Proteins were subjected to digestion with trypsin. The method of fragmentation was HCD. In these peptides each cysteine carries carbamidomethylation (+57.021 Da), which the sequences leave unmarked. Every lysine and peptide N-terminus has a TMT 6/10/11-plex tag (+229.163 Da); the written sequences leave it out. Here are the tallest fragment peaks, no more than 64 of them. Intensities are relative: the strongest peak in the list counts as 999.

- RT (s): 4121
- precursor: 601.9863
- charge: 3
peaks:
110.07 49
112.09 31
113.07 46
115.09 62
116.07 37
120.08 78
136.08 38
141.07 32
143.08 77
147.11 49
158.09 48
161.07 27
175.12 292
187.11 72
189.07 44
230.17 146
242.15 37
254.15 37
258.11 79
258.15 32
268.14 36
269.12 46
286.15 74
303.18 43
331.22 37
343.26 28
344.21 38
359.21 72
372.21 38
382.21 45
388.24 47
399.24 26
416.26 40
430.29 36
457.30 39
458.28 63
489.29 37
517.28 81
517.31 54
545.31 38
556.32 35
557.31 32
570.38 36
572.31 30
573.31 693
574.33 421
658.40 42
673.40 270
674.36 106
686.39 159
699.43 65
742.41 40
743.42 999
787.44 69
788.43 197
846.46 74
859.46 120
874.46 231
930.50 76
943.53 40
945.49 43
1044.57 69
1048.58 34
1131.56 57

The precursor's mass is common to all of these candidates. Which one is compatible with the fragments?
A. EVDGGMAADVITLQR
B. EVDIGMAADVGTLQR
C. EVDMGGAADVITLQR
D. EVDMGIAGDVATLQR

B, which is EVDIGMAADVGTLQR. Matching b and y ions: 7 for A, 17 for B, 7 for C and 12 for D.

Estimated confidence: confident, 99%
Explained peaks: 743.42 = b5, 573.31 = b3, 574.33 = y5, 175.12 = y1, 673.40 = y6, 874.46 = b6, 788.43 = y7, 686.39 = b4, 230.17 = tag ion, 859.46 = y8, 258.11 = internal AAD, 143.08 = internal AA, 930.50 = y9, 846.46 = a6, 286.15 = y2-NH3, 359.21 = b1, 458.28 = b2, 115.09 = internal AA-CO, 1131.56 = b9, 517.31 = y4, 158.09 = y1-NH3, 189.07 = internal GM, 945.49 = b7, 303.18 = y2, 658.40 = a4, 416.26 = y3, 545.31 = a3, 331.22 = a1, 242.15 = internal LQ, 430.29 = a2, 556.32 = y5-H2O, 557.31 = y5-NH3, 258.15 = internal VGT, 112.09 = imm R-NH3, 161.07 = internal GM-CO, 399.24 = y3-NH3